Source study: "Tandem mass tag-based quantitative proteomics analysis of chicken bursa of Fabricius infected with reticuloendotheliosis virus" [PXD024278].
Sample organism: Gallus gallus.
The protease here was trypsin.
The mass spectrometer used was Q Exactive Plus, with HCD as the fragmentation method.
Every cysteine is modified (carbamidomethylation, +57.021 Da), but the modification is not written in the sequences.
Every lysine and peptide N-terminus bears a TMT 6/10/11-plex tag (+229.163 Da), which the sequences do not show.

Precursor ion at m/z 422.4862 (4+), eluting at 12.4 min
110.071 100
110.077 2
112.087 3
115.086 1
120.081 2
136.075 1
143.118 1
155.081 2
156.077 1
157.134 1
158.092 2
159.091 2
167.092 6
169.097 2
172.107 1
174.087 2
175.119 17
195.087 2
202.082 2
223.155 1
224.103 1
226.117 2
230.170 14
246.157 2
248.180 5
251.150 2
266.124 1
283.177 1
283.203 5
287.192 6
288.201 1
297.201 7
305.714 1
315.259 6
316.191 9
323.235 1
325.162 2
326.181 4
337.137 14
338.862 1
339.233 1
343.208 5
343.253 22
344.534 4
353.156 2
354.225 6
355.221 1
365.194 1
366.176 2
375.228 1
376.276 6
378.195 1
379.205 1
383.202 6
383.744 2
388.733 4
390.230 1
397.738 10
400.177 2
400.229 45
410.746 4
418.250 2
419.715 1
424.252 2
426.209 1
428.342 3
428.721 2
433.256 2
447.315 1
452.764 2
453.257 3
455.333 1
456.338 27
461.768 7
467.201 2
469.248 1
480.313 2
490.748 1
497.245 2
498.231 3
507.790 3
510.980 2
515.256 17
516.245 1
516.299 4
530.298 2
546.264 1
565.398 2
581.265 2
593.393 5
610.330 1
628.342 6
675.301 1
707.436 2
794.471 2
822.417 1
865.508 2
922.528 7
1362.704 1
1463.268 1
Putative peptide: LLHNSAGHLN[+0.9840]GPAR [0.99]
Mods: deamidation on N10 | Chemical formula: C70[13C]4H120N23[15N]O21 | Calculated monoisotopic mass: 1685.9164 Da | Precursor mass error: -0.4 ppm | Explained intensity: 76% | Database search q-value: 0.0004 | Precursor neutral mass: 1685.916 Da
Ions assigned: [(110.07, "immonium H"), (112.09, "immonium R-NH3"), (155.08, "int. GP"), (158.09, "y1-NH3"), (167.09, "int. GH-CO"), (169.10, "int. PA"), (172.11, "y3²⁺"), (174.09, "int. NS-CO"), (175.12, "y1"), (195.09, "int. GH"), (202.08, "int. NS"), (223.16, "int. LH-CO"), (226.12, "int. GPA"), (230.17, "tag ion"), (246.16, "y2"), (251.15, "int. LH"), (266.12, "int. AGH"), (297.20, "b3²⁺"), (315.26, "a1"), (326.18, "y3-NH3"), (343.21, "y3"), (343.25, "b1"), (353.16, "int. SAGH"), (354.23, "b4²⁺"), (365.19, "int. LHN"), (366.18, "int. HLN[+0.9840]"), (379.21, "int. AGHL"), (383.20, "y7²⁺"), (388.73, "b5-H2O²⁺"), (397.74, "b5²⁺"), (400.23, "y4"), (424.25, "b6-H2O²⁺"), (428.34, "a2"), (433.26, "b6²⁺"), (452.76, "b7-H2O²⁺"), (453.26, "b7-NH3²⁺"), (456.34, "b2"), (461.77, "b7²⁺"), (490.75, "y10²⁺"), (498.23, "y5-NH3"), (515.26, "y5"), (530.30, "b8²⁺"), (565.40, "a3"), (593.39, "b3"), (628.34, "y6"), (707.44, "b4"), (794.47, "b5"), (822.42, "y8"), (865.51, "b6"), (922.53, "b7")]